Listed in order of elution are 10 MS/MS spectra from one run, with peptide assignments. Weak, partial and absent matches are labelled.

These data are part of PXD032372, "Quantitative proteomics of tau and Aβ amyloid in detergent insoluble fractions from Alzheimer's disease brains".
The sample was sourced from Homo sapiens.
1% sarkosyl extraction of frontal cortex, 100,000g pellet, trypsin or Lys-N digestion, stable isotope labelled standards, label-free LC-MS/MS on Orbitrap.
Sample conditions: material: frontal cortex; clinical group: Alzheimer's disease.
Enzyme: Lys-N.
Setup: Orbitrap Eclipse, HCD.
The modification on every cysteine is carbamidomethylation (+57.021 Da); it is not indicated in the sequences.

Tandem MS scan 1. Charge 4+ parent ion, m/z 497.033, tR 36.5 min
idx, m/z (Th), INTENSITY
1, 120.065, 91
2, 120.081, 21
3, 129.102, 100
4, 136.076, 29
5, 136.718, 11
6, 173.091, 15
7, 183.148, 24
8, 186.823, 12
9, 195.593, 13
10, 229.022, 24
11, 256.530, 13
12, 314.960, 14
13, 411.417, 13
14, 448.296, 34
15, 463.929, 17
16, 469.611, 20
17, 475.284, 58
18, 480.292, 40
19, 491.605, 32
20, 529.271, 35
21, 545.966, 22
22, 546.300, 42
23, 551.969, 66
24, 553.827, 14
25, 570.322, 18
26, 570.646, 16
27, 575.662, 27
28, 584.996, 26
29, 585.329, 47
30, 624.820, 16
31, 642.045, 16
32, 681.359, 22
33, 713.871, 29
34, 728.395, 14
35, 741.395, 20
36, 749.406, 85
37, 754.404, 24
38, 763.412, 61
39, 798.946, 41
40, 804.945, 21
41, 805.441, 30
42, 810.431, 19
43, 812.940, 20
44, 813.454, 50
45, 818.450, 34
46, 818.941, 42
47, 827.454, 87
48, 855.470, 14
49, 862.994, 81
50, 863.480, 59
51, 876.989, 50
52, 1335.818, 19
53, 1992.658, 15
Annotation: y1 +T (120.065), b7 (813.454), b13 2+ (728.395), b15 2+ +PT (827.454), b15 3+ (551.969), b16 2+ +V (876.989), b16 3+ (584.996), y14-NH3 2+ (763.412), b15-H2O 2+ (818.450), b15-NH3 2+ (818.941), b16 3+ 13C (585.329)
Peptide call: KVSQLQERTGRTAPTVIT
Estimated confidence: strong, 90%
Mods: none; Share of listed intensity explained: 32%; Source protein: Phosphoglucomutase-1 (PGM1, P36871); Species: Homo sapiens

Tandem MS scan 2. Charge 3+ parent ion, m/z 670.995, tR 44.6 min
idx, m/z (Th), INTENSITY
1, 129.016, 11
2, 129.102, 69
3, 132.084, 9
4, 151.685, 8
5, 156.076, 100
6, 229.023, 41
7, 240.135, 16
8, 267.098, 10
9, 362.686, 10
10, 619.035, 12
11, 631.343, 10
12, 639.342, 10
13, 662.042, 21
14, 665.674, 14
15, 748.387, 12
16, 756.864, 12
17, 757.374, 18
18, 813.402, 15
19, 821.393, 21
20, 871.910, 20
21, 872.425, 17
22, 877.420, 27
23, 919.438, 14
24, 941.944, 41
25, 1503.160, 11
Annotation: y1 +H (156.076), y14 2+ (748.387), y16 2+ +EE (877.420), y17 2+ +E (941.944), b6 (757.374), b14 2+ (756.864), b15 2+ +E (821.393), b16 2+ +T (871.910), b2-H2O (240.135), b17-H2O 2+ (919.438)
Peptide call: KEEELQGALARGDDETLH
Estimated confidence: strong, 90%
Mods: none; Share of listed intensity explained: 51%; Source protein: Myosin-10 (MYH10, P35580); Species: Homo sapiens

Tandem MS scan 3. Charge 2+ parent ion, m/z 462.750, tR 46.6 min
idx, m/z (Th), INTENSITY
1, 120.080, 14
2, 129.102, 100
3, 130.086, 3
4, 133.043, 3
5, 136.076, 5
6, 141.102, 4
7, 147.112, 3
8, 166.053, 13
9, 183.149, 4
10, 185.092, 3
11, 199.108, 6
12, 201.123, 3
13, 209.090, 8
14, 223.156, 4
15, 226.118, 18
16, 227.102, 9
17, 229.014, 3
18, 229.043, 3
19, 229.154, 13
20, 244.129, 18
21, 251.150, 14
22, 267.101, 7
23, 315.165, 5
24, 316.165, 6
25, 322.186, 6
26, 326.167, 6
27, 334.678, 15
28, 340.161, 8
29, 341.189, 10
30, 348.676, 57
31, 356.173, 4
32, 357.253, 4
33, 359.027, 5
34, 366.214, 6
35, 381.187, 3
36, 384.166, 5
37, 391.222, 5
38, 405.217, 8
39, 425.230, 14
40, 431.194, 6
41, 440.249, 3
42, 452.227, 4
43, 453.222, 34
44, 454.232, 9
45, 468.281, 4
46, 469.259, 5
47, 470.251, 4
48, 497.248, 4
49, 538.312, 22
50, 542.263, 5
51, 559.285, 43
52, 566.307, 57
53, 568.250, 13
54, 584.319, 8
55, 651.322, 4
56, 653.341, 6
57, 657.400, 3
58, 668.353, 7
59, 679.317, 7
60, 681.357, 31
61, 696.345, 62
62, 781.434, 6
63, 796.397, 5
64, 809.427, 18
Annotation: y2 +LP (229.154), y3 +H (366.214), y5 +FA (584.319), y6 2+ +P (341.189), y7 +D (796.397), b2 +KD (244.129), b5 +PFA (559.285), b6 +H (696.345), b6 2+ (348.676), b7 +L (809.427), b7 2+ (405.217), b2-H2O (226.118), b2-NH3 (227.102), b5-NH3 (542.263), b6-NH3 (679.317), b6-NH3 2+ (340.161), a6 (668.353), a7 (781.434), prec-NH3 2+ (454.232), internal HL-CO (223.156), internal HL (251.150), internal PFA (316.165), internal AHL (322.186), internal FAH (356.173), internal DPFA (431.194), internal PFAH (453.222), internal PFAHL (566.307), imm(F) (120.080)
Peptide call: KDPFAHLP
Estimated confidence: very strong, 99%
Mods: none; Share of listed intensity explained: 58%; Source protein: Elongation factor 1-gamma (EEF1G, P26641); Species: Homo sapiens

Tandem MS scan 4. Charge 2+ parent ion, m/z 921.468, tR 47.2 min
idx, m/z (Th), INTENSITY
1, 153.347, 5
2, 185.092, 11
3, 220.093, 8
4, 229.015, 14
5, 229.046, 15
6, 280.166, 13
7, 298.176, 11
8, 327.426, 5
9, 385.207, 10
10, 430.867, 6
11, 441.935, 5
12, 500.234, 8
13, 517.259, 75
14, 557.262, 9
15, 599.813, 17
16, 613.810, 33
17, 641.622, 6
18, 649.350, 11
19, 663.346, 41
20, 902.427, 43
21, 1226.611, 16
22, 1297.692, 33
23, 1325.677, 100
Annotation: y2 +SN (220.093), y5 +PSI (517.259), b9 (902.427), b11 2+ +PN (557.262), b12 +L (1226.611), b12 2+ (613.810), b13 +V (1325.677), b13 2+ (663.346), y5-NH3 (500.234), internal PS (185.092), internal PSI-H2O (280.166), internal PSI (298.176), internal PSIS (385.207)
Peptide call: KGASGTREDPNLVPSISN
Estimated confidence: strong, 90%
Mods: none; Share of listed intensity explained: 76%; Source protein: Cytochrome c oxidase subunit 5B, mitochondrial (COX5B, P10606); Species: Homo sapiens

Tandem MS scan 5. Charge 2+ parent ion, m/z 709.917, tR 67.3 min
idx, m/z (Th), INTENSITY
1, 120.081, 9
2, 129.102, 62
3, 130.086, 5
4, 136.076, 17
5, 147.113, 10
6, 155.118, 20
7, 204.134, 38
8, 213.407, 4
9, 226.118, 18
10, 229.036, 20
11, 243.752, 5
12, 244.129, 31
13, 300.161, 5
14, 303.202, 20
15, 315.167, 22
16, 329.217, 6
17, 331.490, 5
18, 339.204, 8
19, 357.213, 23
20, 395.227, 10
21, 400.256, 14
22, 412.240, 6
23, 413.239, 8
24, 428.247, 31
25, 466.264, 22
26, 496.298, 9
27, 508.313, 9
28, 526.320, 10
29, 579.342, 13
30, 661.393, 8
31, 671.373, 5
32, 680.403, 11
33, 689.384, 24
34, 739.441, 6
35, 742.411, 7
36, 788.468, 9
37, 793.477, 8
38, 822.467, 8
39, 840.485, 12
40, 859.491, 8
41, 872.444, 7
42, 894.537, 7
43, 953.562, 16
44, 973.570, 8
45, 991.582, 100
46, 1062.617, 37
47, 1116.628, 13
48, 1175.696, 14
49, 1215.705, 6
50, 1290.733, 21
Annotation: y1 +K (147.113), y2 +G (204.134), y3 +V (303.202), y4 +Y (466.264), y5 +L (579.342), y6 +T (680.403), y7 +L (793.477), y8 +T (894.537), y9 +P (991.582), y9 2+ (496.298), y10 +A (1062.617), y11 +I (1175.696), y12 +D (1290.733), b2 +KD (244.129), b3 +I (357.213), b4 +A (428.247), b7 +PTL (739.441), b8 +T (840.485), b9 +L (953.562), b10 +Y (1116.628), b11 +V (1215.705), y1-H2O (129.102), y1-NH3 (130.086), y9-H2O (973.570), b2-H2O (226.118), b3-H2O (339.204), b8-H2O (822.467), a3 (329.217), a4 (400.256), internal PTLT (413.239), internal PTLTL (526.320), internal PTLTLY (689.384), imm(Y) (136.076)
Peptide call: KDIAPTLTLYVGK
Estimated confidence: very strong, 99%
Mods: none; Share of listed intensity explained: 80%

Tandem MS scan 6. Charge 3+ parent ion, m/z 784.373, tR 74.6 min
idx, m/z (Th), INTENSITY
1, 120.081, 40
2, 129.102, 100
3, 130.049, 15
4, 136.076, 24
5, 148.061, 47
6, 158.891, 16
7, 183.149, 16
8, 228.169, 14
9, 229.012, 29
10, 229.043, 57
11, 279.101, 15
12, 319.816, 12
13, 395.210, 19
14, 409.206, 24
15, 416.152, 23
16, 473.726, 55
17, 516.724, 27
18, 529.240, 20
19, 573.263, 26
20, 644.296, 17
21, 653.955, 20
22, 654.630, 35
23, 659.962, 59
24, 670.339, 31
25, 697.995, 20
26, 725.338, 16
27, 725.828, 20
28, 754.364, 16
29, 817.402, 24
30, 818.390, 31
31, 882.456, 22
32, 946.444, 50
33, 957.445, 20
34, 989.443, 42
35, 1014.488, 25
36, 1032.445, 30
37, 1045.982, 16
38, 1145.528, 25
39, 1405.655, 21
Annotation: y1 +E (148.061), y11 (1405.655), b2 +KV (228.169), b6 (670.339), b7 +F (817.402), b7 2+ (409.206), b8 +E (946.444), b8 2+ (473.726), b12 2+ (725.338), b16 2+ (989.443), b17 2+ +L (1045.982), y1-H2O (130.049), internal IHYD (529.240), imm(F) (120.081), imm(Y) (136.076)
Peptide call: KVAM[Oxidation]SHFEPNEYIHYDLLE
Estimated confidence: strong, 90%
Mods: oxidation on M4; Share of listed intensity explained: 39%; Source protein: Aconitate hydratase, mitochondrial (ACO2, Q99798); Species: Homo sapiens

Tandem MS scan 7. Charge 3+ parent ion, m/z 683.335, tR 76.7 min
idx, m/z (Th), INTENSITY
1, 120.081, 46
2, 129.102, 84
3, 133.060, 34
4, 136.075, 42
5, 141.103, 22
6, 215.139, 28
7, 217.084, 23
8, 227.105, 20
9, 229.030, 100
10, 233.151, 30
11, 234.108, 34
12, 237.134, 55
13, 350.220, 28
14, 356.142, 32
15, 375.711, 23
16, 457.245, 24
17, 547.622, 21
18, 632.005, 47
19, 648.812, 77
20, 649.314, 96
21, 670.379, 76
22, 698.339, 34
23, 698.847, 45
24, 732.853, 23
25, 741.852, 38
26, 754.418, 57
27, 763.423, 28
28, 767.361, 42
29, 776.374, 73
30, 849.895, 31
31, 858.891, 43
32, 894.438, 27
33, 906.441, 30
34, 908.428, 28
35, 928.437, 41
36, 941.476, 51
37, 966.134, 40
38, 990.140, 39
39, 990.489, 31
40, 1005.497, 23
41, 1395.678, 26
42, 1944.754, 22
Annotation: y2 +LT (233.151), b8 (941.476), b11 2+ +PEE (648.812), b12 +V (1395.678), b12 2+ (698.339), b13 2+ +S (741.852), b15 2+ +SM[Oxidation] (858.891), b16 2+ +V (908.428), y2-H2O (215.139), b13-H2O 2+ (732.853), b14-H2O 2+ (776.374), b15-H2O 2+ (849.895), imm(F) (120.081), imm(Y) (136.075), b11 2+ 13C (649.314), b12 2+ 13C (698.847)
Peptide call: KGETKSFYPEEVSSM[Oxidation]VLT
Estimated confidence: strong, 90%
Mods: oxidation on M15; Share of listed intensity explained: 41%; Source protein: Heat shock cognate 71 kDa protein (HSPA8, P11142); Species: Homo sapiens

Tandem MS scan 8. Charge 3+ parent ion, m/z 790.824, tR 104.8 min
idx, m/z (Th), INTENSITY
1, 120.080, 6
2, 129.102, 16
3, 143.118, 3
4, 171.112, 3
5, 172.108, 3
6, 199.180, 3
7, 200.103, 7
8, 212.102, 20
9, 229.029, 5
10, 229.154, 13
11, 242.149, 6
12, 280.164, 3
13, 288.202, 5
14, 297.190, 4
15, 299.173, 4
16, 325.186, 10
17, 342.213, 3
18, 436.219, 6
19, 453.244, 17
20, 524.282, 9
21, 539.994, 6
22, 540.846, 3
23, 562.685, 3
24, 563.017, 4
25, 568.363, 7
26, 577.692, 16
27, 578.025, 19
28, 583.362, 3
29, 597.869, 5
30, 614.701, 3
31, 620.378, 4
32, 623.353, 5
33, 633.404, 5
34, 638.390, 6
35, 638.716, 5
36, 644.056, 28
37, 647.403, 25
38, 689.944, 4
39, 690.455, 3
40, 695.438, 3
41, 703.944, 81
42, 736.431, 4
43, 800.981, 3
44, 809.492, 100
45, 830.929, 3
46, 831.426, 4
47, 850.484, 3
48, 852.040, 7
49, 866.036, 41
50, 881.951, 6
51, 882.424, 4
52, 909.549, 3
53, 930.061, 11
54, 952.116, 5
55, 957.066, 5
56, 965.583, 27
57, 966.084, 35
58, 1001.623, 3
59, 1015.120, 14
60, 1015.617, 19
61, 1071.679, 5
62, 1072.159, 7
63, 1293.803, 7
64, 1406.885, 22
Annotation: y2 +LP (229.154), b10 2+ (540.846), b12 2+ +GG (597.869), b13 +V (1293.803), b13 2+ (647.403), b14 +L (1406.885), b14 2+ (703.944), b16 2+ +PN (809.492), b17 2+ +I (866.036), b18 2+ +Q (930.061), b19 2+ +A (965.583), b20 2+ +V (1015.120), b14-NH3 2+ (695.438), b16-NH3 2+ (800.981), b19-NH3 2+ (957.066), internal LG-CO (143.118), internal LG (171.112), internal AQ-CO (172.108), internal AQ (200.103), internal PN (212.102), internal IQ (242.149), internal QAV (299.173), internal LPN (325.186), internal PNIQ (453.244), internal PNIQA (524.282), internal PNIQAV (623.353), b19 2+ 13C (966.084), b20 2+ 13C (1015.617)
Peptide call: KLLGRVTIAQGGVLPNIQAVLLP
Estimated confidence: strong, 90%
Mods: none; Share of listed intensity explained: 69%

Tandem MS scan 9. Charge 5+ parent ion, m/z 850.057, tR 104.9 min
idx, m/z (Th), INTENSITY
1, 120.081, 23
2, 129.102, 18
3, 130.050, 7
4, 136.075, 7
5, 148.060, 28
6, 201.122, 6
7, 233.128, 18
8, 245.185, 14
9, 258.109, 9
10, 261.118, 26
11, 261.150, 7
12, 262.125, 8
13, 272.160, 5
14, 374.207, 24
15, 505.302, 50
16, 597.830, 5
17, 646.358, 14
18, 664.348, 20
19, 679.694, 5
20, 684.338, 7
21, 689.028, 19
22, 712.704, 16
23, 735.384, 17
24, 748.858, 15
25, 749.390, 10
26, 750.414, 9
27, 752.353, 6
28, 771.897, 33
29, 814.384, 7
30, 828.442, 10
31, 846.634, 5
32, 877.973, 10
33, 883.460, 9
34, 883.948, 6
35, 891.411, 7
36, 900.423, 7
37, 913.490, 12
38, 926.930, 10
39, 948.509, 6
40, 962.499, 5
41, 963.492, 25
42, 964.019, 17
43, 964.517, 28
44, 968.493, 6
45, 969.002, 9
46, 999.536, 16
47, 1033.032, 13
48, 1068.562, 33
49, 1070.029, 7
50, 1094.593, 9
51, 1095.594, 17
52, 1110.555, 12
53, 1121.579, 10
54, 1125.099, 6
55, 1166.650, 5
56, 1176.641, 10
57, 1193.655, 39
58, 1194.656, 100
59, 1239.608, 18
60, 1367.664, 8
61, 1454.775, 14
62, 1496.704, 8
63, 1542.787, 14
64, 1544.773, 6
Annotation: y12 (1542.787), y12 2+ (771.897), y13 2+ +I (828.442), y14 2+ +V (877.973), y15 2+ +A (913.490), y16 2+ +T (964.019), y17 2+ +A (999.536), b16 2+ (883.460), b19 2+ +LGE (1033.032), b19 3+ (689.028), b20 2+ +A (1068.562), b20 3+ (712.704), b21 2+ +L (1125.099), internal GEA (258.109), internal TAV (272.160), y16 2+ 13C (964.517)
Peptide call: KAQTAPNKDVQREIADLGEALATAVIPQWQKDELRETL
Estimated confidence: weak, 60%

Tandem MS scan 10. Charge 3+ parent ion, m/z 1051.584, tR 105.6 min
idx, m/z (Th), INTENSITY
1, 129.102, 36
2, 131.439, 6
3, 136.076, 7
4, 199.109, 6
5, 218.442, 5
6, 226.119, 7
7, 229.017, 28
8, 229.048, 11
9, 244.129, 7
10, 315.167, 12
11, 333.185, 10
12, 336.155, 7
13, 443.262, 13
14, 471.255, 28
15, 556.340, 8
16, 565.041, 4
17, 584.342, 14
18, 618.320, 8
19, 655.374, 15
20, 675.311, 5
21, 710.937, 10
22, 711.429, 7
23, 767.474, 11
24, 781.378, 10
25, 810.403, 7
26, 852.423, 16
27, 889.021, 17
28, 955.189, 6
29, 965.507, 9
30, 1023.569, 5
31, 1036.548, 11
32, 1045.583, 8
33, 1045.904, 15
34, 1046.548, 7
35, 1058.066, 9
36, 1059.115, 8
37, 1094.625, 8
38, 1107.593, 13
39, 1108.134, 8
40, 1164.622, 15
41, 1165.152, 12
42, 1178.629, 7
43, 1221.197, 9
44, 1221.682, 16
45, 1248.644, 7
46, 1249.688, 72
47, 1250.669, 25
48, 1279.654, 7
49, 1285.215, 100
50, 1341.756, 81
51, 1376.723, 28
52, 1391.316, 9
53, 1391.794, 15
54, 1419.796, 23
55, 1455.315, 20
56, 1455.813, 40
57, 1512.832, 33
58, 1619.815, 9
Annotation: y3 +RTG (333.185), y6 +GLD (618.320), y7 +Y (781.378), y8 +A (852.423), y9 +I (965.507), y10 +A (1036.548), y11 +A (1107.593), y12 +A (1178.629), y13 +T (1279.654), y14 +P (1376.723), y16 +NE (1619.815), y16 2+ (810.403), y20 2+ (1058.066), y22 2+ +NV (1164.622), y23 2+ +L (1221.197), y24 2+ +G (1249.688), y25 2+ +A (1285.215), y26 2+ +I (1341.756), y28 2+ +GV (1419.796), y29 2+ +A (1455.315), y30 2+ +D (1512.832), b2 +KD (244.129), b3 +A (315.167), b5 +GV (471.255), b6 +I (584.342), b7 +A (655.374), b14 2+ (710.937), b15 2+ +I (767.474), b17 2+ +NE (889.021), b20 2+ +PTA (1023.569), b21 2+ +A (1059.115), b22 2+ +A (1094.625), b2-H2O (226.119), a5 (443.262), prec-H2O 3+ (1045.583), prec-NH3 3+ (1045.904), internal PT (199.109), imm(Y) (136.076), y29 2+ 13C (1455.813)
Peptide call: KDAGVIAGLNVLRIINEPTAAAIAYGLDRTG
Estimated confidence: very strong, 99%
Mods: none; Share of listed intensity explained: 76%; Source protein: Heat shock 70 kDa protein 1A (HSPA1A, P0DMV8); Species: Homo sapiens